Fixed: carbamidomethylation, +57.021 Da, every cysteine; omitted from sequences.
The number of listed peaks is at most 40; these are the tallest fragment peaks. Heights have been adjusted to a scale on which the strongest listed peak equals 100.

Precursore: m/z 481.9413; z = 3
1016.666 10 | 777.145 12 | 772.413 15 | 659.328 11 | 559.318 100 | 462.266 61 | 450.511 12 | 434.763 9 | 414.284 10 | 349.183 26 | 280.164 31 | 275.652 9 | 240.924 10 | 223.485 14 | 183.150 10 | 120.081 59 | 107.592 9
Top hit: FNFHLLLPLSSR
Est. probability: 0.90
Theoretical neutral mass: 1442.8034 Da
Share of listed intensity explained: 75%
Backbone bonds with an ion: 5 of 11
Protein match: Orotidine 5'-phosphate decarboxylase (pyrF, A0A060HKH4)
Taxon: Nitrososphaera viennensis
Peaks accounted for:
1016.666 10 [?] | 777.145 12 [?] | 772.413 15 [b6] | 659.328 11 [b5] | 559.318 100 [y5] | 462.266 61 [y4] | 450.511 12 [?] | 434.763 9 [?] | 414.284 10 [?] | 349.183 26 [y3] | 280.164 31 [y5^2] | 275.652 9 [?] | 240.924 10 [?] | 223.485 14 [?] | 183.150 10 [?] | 120.081 59 [imm. F] | 107.592 9 [?]

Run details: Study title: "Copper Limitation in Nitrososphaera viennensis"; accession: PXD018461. Organism(s): Nitrososphaera viennensis EN76. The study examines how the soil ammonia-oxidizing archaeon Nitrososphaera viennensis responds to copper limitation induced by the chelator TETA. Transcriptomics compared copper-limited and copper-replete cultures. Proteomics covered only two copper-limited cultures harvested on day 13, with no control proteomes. Recorded for this sample: strain: EN76; material: cells; treatment: copper limitation (TETA chelator); time: 13 days; extract: TRIzol protein extract. Digestion: trypsin. The mass spectrometer used for acquisition was Q Exactive Plus. Fragment m/z values are singly charged equivalents where a charge could be assigned, and as recorded otherwise.